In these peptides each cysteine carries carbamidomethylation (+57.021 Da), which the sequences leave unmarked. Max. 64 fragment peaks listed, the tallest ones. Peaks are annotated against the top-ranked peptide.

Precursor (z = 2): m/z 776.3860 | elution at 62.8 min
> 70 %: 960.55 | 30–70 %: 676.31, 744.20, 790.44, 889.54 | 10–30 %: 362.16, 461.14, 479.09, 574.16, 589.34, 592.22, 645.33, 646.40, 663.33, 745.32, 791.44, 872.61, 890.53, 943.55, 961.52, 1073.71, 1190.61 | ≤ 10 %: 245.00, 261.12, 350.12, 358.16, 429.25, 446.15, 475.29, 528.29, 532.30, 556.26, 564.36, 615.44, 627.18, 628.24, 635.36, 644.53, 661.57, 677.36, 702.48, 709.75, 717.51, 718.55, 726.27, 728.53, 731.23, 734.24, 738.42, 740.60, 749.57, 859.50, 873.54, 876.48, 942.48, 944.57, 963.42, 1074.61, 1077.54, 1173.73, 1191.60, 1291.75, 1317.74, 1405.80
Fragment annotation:
- y2, 261.12
- y3, 362.16
- y4, 475.29
- y5, 589.34
- y6, 676.31
- y7, 790.44
- y8, 889.54
- y9, 960.55
- y10, 1073.71
- y12, 1317.74
- b3, 350.12
- b4, 479.09
- b5, 592.22
- b6, 663.33
- b8, 876.48
- b9, 963.42
- b10, 1077.54
- b11, 1190.61
- b12, 1291.75
- b13, 1405.80
- y9-H2O, 942.48
- y9-NH3, 943.55
- b4-H2O, 461.14
- b5-H2O, 574.16
- b6-H2O, 645.33
- b8-NH3, 859.50
- a5, 564.36
- a6, 635.36
- b6-H2O 13C, 646.40
- y6 13C, 677.36
- y7 13C, 791.44
- y8 13C, 890.53
- y9-NH3 13C, 944.57
- y9 13C, 961.52
- y10 13C, 1074.61
- b11 13C, 1191.60
Top hit: SFDEIAVNSNITNK
Assignment confidence: 0.99
Modifications: none
Molecular formula: C66H106N18O25
Monoisotopic mass: 1550.7577 Da
Explained intensity: 76%
Observed mass: 1550.757 Da

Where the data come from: The study's record names Mesomycoplasma hyopneumoniae 232 and Mycoplasma feriruminatoris. Conditions of this sample: strain: 232; material: cells; medium: Hayflick medium without glucose with 0.5% sodium pyruvate; time: 48 h growth. The protease used was trypsin. How were the spectra acquired? On LTQ Orbitrap Velos, using CID. Expect fragment mass errors of up to 0.5 m/z.